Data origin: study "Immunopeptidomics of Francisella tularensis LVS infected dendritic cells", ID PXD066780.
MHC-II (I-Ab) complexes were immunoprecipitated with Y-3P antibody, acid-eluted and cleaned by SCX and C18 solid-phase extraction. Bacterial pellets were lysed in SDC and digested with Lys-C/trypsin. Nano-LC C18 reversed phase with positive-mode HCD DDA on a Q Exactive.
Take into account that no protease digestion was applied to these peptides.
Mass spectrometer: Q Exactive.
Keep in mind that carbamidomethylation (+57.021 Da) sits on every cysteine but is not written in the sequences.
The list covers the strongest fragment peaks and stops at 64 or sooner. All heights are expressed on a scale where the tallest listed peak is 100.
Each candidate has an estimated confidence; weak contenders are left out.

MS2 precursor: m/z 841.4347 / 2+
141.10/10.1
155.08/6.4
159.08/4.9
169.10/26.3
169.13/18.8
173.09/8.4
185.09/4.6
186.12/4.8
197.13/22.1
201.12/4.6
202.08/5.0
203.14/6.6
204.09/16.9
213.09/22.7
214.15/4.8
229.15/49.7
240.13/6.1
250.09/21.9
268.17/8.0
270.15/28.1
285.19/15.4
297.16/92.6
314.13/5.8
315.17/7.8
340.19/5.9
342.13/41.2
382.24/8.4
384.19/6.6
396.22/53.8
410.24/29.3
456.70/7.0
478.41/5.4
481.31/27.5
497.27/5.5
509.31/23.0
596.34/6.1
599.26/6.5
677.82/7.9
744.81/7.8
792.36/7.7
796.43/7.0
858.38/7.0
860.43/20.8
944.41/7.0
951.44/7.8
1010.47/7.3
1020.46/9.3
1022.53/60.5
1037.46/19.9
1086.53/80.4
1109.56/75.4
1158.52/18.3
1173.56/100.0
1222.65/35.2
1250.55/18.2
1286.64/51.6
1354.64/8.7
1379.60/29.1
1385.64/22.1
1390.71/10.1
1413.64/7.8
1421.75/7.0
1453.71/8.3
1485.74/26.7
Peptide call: VPAQISPEGRAAM[+15.9949]EPI (90%)
Elemental formula: C72H120N20O24S
Share of listed intensity explained: 63%
Backbone bonds with an ion: 7 of 15
Source protein: Talin-1 (Tln1, P26039)
Organism: Mus musculus
Precursor neutral mass: 1680.855 Da
Order not shown by the fragments: V1-P2, P7-E8, G9-E14, P15-I16
Labelled peaks:
141.10/10.1 <unassigned>
155.08/6.4 <unassigned>
159.08/4.9 <unassigned>
169.10/26.3 <unassigned>
169.13/18.8 <a2>
173.09/8.4 <unassigned>
185.09/4.6 <unassigned>
186.12/4.8 <unassigned>
197.13/22.1 <b2>
201.12/4.6 <unassigned>
202.08/5.0 <unassigned>
203.14/6.6 <unassigned>
204.09/16.9 <unassigned>
213.09/22.7 <unassigned>
214.15/4.8 <unassigned>
229.15/49.7 <y2>
240.13/6.1 <unassigned>
250.09/21.9 <unassigned>
268.17/8.0 <b3>
270.15/28.1 <unassigned>
285.19/15.4 <unassigned>
297.16/92.6 <int(PAQ)>
314.13/5.8 <int(SPE)>
315.17/7.8 <unassigned>
340.19/5.9 <y3-H2O>
342.13/41.2 <unassigned>
382.24/8.4 <unassigned>
384.19/6.6 <unassigned>
396.22/53.8 <b4>
410.24/29.3 <int(PAQI)>
456.70/7.0 <unassigned>
478.41/5.4 <unassigned>
481.31/27.5 <a5>
497.27/5.5 <int(PAQIS)>
509.31/23.0 <b5>
596.34/6.1 <b6>
599.26/6.5 <unassigned>
677.82/7.9 <unassigned>
744.81/7.8 <unassigned>
792.36/7.7 <unassigned>
796.43/7.0 <y8-CH4SO>
858.38/7.0 <unassigned>
860.43/20.8 <y8>
944.41/7.0 <unassigned>
951.44/7.8 <unassigned>
1010.47/7.3 <unassigned>
1020.46/9.3 <unassigned>
1022.53/60.5 <y10-CH4SO>
1037.46/19.9 <unassigned>
1086.53/80.4 <y10>
1109.56/75.4 <y11-CH4SO>
1158.52/18.3 <unassigned>
1173.56/100.0 <y11>
1222.65/35.2 <y12-CH4SO>
1250.55/18.2 <unassigned>
1286.64/51.6 <y12>
1354.64/8.7 <unassigned>
1379.60/29.1 <unassigned>
1385.64/22.1 <unassigned>
1390.71/10.1 <unassigned>
1413.64/7.8 <unassigned>
1421.75/7.0 <y14-CH4SO>
1453.71/8.3 <b14>
1485.74/26.7 <y14>